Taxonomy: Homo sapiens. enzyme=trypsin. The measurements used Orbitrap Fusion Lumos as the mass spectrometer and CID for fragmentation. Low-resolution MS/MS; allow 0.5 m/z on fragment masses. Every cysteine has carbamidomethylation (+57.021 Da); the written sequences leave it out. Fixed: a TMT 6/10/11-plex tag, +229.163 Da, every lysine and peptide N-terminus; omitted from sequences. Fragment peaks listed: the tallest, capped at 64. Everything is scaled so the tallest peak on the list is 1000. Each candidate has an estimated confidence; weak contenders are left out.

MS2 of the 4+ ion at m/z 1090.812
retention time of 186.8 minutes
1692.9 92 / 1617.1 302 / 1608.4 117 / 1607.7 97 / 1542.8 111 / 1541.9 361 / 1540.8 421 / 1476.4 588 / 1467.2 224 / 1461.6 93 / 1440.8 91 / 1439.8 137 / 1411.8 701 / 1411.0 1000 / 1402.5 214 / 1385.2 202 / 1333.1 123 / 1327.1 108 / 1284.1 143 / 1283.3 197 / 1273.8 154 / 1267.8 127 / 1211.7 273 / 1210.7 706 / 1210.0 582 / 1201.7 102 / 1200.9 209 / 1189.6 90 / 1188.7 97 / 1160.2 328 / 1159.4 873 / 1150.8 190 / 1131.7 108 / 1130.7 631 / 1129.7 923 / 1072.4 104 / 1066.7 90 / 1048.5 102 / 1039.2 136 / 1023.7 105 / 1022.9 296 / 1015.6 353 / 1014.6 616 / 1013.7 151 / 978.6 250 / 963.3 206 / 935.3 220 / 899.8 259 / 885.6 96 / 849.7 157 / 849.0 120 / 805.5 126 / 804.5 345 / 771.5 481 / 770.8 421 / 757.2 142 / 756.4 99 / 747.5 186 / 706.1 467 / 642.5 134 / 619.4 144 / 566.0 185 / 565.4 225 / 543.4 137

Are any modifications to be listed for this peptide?
None to report.

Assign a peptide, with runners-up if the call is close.
TLVVQDEPVGGDTPASFTPYSTATGQTPLAPEVGGAENK, 0.99

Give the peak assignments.
b3 at 543.4, y9^2+ at 565.4, y3 at 619.4, b4 at 642.5, y12^2+ at 706.1, y5 at 747.5, y6 at 804.5, y6 13C at 805.5, y15^2+ at 849.0, b6 at 885.6, y16^2+ at 899.8, y17^2+ at 935.3, b7 at 1014.6, b7 13C at 1015.6, y9 at 1129.7, y9 13C at 1130.7, y21^2+ at 1159.4, y22-H2O^2+ or y10 at 1200.9, y22^2+ at 1210.0, b9 at 1210.7, b9 13C at 1211.7, b10 at 1267.8, y23^2+ at 1283.3, y24^2+ at 1327.1, b24^2+ at 1333.1, y26^2+ or y12 at 1411.0, b12 at 1439.8, b12 13C at 1440.8, y27^2+ at 1461.6, b13 at 1540.8, b13 13C at 1541.9

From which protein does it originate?
Lysine-specific demethylase 3B (KDM3B, Q7LBC6), residues 366 to 404.

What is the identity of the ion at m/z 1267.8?
Ion: b10. m/z: 1267.8. Corresponds to the first 10 residues (TLVVQDEPVG), charge 1+.

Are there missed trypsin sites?
Missed sites: 0.

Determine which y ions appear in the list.
y3, y5, y6, y9, y12, y15, y16, y17, y21, y22, y23, y24 and y27.